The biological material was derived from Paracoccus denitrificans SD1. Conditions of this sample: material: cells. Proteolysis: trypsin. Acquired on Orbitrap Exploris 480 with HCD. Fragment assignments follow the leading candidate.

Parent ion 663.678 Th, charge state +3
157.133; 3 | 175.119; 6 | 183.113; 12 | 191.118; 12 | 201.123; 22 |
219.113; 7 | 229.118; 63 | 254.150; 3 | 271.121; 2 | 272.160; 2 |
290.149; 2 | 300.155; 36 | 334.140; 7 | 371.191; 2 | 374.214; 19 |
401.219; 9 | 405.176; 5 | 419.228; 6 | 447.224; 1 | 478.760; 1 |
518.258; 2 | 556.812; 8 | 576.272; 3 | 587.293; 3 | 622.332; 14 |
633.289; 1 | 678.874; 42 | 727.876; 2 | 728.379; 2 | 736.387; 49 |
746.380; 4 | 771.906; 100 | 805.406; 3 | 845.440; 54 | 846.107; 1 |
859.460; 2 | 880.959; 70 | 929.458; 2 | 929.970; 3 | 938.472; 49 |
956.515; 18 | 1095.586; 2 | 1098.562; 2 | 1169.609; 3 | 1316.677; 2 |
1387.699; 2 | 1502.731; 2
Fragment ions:
y1 175.119
y3 374.214
y5 576.272
y8 859.460
y9 956.515
y9^2 478.760
y10^2 556.812
y12^2 678.874
y13^2 736.387
y14^2 771.906
y15^2 845.440
y16^2 880.959
y17^2 938.472
b2 229.118
b3 300.155
b4 447.224
b5 518.258
b6 633.289
b11^2 622.332
y10-17 1095.586
y13-17^2 727.876
y17-18^2 929.458
a2 201.123
a3 272.160
a4 419.228
int AF-28 191.118
int AF 219.113
int AFA 290.149
int DAF 334.140
int DAFA 405.176
y13-17^2+i 728.379
Top hit: LDAFADLMRPLGLSDQAR (0.99)
Modified residues: none; Chemical formula: C86H141N25O27S; Monoisotopic mass: 1988.0149 Da; Intensity explained: 92%; Backbone bonds with an ion: 13 of 17; Protein: Acetolactate synthase small subunit (Pden_2170, A1B418); Residues: 159-176; Protein's organism: Paracoccus denitrificans; Precursor neutral mass: 1988.012 Da; Order not shown by the fragments: L7-M8, G12-L13, S14-D15, Q16-A17